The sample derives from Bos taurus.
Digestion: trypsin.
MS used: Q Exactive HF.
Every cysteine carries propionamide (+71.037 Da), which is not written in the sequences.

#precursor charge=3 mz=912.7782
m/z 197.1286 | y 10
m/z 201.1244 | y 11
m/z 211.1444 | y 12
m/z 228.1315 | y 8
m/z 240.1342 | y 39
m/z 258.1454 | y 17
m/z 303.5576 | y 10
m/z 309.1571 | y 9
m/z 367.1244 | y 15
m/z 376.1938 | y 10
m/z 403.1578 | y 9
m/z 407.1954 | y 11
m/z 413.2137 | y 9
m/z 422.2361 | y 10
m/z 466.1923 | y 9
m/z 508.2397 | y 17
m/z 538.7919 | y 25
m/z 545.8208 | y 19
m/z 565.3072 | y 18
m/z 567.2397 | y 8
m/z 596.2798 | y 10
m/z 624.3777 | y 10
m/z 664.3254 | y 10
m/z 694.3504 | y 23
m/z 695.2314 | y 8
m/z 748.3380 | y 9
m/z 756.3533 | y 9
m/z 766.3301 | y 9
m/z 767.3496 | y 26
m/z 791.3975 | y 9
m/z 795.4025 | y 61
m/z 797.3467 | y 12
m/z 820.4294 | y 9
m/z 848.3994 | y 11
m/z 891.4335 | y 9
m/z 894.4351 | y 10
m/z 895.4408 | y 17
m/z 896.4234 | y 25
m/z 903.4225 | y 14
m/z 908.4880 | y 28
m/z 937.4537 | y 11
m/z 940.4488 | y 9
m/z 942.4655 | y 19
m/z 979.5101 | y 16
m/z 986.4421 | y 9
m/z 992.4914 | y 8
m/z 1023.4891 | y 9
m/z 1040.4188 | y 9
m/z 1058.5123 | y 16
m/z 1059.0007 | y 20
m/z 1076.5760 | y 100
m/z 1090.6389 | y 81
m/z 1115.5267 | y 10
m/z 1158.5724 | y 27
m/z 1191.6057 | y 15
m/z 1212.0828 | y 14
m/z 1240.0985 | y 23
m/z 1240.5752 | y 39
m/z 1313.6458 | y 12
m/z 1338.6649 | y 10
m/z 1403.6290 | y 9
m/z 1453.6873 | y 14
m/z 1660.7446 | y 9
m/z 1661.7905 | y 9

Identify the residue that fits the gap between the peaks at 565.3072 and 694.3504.
Spacing 129.0432 -> glutamate (E), residue mass 129.0426.

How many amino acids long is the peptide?
24 residues long.

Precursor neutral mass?
The value is 2735.313 Da, the product of (m/z − 1.00728) and 3.

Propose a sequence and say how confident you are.
1. GSIYSLNEGYAKDFDPALTEYVQR (prob. 0.99)

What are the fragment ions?
565.3072 (y4), 694.3504 (y5), 795.4025 (y6), 908.4880 (y7), 979.5101 (y8), 1076.5760 (y9), 538.7919 (y9++), 1191.6057 (y10), 1338.6649 (y11), 1453.6873 (y12), 791.3975 (y13++), 1058.5123 (y18++), 1158.5724 (y20++), 1240.0985 (y21++), 258.1454 (b3), 508.2397 (b5), 1660.7446 (b15), 992.4914 (y17-H2O++), 240.1342 (b3-H2O), 903.4225 (b9-H2O), 201.1244 (int(SI))

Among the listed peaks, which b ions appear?
b3, b5 and b15.

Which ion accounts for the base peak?
That peak, m/z 1076.5760, is y9: the last 9 residues (PALTEYVQR), charge 1+.

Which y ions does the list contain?
y4, y5, y6, y7, y8, y9, y10, y11, y12, y13, y18, y20 and y21.

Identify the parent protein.
Fructose-1,6-bisphosphatase 1 (FBP1, Q3SZB7), residues 207 to 230; number of other genes with the same peptide: 1.